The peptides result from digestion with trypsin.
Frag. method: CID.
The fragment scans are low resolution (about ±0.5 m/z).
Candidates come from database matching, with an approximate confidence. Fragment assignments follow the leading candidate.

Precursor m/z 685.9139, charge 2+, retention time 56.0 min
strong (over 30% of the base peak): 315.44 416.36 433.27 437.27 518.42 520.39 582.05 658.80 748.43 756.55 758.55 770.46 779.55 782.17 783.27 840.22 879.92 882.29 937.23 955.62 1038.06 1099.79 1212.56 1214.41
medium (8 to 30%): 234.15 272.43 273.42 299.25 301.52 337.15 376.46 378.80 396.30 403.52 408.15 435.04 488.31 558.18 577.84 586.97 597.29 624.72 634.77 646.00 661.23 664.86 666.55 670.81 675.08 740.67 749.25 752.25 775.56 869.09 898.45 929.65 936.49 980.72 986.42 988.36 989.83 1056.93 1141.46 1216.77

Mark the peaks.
[(272.43, "y2"), (299.25, "y5++"), (301.52, "b1"), (416.36, "b2"), (597.29, "y5"), (756.55, "b6-H2O"), (898.45, "y8"), (955.62, "y9"), (1099.79, "b9")]

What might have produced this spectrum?
[+229.1629]-ADGTVTLVLPR, probability 0.95